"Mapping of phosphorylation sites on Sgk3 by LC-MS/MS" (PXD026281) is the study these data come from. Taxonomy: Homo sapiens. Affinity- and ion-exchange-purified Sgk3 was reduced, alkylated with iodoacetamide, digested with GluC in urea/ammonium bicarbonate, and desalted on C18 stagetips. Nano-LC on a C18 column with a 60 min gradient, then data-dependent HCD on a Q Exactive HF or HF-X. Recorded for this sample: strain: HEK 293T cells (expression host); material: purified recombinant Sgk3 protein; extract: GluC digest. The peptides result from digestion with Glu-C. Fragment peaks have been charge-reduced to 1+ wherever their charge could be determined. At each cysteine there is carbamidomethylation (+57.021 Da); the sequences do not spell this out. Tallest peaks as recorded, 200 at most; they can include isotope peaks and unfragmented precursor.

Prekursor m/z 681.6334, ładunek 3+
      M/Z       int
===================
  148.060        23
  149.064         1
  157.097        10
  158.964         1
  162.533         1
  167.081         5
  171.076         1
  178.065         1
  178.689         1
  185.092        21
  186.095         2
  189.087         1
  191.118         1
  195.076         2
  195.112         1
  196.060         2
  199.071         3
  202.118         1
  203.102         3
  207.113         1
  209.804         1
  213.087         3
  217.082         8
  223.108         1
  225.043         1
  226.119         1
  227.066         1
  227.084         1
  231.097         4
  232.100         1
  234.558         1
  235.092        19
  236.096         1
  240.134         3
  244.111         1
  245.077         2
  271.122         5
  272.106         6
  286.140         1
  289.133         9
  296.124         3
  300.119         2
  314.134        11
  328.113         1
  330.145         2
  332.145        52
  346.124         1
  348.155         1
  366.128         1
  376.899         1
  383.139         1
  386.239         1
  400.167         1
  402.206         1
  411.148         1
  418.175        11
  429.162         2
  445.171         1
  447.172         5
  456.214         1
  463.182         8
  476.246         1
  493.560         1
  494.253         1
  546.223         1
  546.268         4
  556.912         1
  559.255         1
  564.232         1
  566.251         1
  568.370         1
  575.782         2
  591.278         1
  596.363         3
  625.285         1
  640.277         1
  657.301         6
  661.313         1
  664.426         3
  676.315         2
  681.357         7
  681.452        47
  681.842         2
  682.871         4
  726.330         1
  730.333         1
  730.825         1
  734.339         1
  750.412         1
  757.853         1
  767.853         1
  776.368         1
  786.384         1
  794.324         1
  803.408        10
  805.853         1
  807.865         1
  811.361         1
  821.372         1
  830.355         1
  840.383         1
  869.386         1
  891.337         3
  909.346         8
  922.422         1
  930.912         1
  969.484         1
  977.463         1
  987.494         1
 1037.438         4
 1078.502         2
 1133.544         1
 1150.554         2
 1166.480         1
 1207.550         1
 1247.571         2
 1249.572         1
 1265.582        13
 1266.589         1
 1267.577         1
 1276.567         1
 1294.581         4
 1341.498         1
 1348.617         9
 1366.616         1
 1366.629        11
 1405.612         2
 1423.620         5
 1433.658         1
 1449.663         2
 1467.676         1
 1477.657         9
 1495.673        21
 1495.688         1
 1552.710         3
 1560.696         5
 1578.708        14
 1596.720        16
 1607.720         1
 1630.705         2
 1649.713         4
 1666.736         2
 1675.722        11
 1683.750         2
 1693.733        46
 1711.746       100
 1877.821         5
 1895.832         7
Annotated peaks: 148.060 y1; 149.064 y1 isotope; 157.097 int(PS-CO); 167.081 int(PS-H2O); 185.092 int(PS); 186.095 int(PS) isotope; 203.102 int(TE-CO); 213.087 int(DP); 217.082 y2-H2O; 231.097 int(TE); 232.100 int(TE) isotope; 235.092 y2; 236.096 y2 isotope; 271.122 b2-H2O; 272.106 b2-NH3; 289.133 b2; 300.119 int(DPS); 314.134 y3-H2O; 328.113 int(DTE-H2O); 330.145 int(PSY-H2O); 332.145 y3; 346.124 int(DTE); 348.155 int(PSY); 366.128 int(SYD); 386.239 int(KEK); 400.167 b3-H2O; 402.206 b6++; 418.175 b3; 429.162 y4-H2O; 447.172 y4; 463.182 int(PSYD); 494.253 b8++; 546.268 b4; 564.232 int(PSYDT); 575.782 b9++; 657.301 b5-H2O; 786.384 b6-NH3; 803.408 b6; 969.484 b8-H2O; 987.494 b8; 1150.554 b9; 1247.571 b10-H2O; 1265.582 b10; 1266.589 b10 isotope; 1348.617 b11-H2O; 1366.629 b11; 1467.676 a12; 1477.657 b12-H2O; 1495.673 b12; 1578.708 b13-H2O; 1596.720 b13; 1683.750 a14; 1693.733 b14-H2O; 1711.746 b14; 1877.821 b16-H2O; 1895.832 b16
Ranked matches:
1. CKEKEKPSYDTETDPSE [high]
PTMs: only the fixed ones
Molecular formula: C84H131N21O36S
Monoisotopic mass: 2041.8786 Da
Error: -0.1 ppm
Explained intensity: 73%
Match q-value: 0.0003
Species: Homo sapiens
Measured neutral mass: 2041.878 Da